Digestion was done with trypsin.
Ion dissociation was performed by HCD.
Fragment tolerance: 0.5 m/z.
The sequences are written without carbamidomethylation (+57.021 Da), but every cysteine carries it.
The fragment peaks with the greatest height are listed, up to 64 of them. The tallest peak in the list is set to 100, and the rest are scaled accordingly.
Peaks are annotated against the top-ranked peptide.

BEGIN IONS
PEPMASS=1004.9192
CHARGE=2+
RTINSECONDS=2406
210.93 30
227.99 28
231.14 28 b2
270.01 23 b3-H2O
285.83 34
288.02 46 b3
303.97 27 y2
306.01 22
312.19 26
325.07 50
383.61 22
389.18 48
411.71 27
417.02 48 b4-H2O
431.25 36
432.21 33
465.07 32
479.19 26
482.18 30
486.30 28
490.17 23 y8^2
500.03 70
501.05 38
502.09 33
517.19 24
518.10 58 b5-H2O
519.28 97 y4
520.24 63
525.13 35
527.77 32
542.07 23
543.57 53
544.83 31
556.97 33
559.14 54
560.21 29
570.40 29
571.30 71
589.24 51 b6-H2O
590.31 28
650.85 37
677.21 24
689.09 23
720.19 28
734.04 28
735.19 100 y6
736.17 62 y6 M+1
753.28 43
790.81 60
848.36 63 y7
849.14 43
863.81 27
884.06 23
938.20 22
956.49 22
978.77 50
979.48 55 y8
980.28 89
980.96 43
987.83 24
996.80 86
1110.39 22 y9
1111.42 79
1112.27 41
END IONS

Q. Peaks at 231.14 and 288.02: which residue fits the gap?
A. The spacing of 56.88 matches glycine (G), whose residue mass is 57.02.

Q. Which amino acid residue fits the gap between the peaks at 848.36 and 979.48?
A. The separation is 131.12, consistent with methionine (M) at residue mass 131.04.

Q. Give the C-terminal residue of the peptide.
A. It is arginine (R).

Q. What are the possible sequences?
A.
* ETGM[+15.9949]TAYEMMLSESQER - 0.99